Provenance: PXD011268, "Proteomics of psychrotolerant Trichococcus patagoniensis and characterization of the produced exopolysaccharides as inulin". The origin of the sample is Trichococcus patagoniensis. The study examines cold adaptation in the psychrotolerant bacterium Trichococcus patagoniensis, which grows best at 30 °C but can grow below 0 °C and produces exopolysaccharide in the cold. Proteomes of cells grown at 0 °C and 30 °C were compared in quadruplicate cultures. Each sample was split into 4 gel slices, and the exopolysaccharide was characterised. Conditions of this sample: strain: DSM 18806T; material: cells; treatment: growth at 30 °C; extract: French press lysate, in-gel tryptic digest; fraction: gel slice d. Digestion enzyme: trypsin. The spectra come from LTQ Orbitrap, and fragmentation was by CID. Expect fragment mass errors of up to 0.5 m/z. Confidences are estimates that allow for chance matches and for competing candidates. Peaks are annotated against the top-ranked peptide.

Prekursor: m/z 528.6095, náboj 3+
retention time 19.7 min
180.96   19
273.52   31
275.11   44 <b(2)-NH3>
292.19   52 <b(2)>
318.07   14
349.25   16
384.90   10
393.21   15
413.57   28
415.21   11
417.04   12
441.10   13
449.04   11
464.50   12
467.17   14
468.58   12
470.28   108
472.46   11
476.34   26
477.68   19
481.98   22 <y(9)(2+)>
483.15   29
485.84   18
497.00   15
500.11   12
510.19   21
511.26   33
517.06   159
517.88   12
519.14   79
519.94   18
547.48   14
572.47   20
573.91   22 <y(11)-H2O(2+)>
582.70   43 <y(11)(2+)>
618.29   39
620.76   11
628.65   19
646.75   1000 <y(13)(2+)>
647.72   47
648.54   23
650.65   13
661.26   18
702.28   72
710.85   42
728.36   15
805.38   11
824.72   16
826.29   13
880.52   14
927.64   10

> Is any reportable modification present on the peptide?
No, none.

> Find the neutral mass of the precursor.
From (m/z − 1.00728) × 3 we get 1582.807 Da.

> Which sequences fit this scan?
#1 YQGAAMTTVDKSALK (confidence 0.99)

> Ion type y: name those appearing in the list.
y9, y11 and y13.

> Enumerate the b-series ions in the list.
b2.

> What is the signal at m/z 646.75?
m/z 646.75 = y(13)(2+); the last 13 residues (GAAMTTVDKSALK), charge 2+.